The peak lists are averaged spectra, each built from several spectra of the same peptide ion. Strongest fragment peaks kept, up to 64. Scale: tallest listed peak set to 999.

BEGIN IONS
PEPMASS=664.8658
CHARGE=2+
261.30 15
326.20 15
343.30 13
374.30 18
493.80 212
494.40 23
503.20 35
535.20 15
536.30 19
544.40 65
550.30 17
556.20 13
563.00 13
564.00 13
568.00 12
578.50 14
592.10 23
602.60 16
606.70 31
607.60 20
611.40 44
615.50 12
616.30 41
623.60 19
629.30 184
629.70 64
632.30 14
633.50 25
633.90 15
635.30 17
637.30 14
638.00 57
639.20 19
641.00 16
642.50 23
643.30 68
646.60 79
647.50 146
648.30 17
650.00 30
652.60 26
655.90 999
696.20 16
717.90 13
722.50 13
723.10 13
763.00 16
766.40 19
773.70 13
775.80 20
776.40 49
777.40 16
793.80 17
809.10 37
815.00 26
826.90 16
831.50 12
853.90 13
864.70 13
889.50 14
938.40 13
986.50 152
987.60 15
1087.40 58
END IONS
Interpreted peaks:
- y5+, 503.20
- y6+, 616.30
- y7+, 776.40
- y9+, 986.50
- y9++, 493.80
- y10+, 1087.40
- y10++, 544.40
- precursor-H2O++, 655.90
- y7+ isotope, 777.40
- y9+ isotope, 987.60
Sequences that fit:
  QLTPLC[Carbamidomethyl]LELGGK (confident)
Modifications: carbamidomethylation on C6
Elemental formula: C58H101N15O18S
Explained intensity: 53%
Order taken from the database: Q1-L2, P4-L5, E8-K12

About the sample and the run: The specimen is from Schizosaccharomyces pombe. Ions fragmented via CID. Low-resolution MS/MS; allow 0.5 m/z on fragment masses.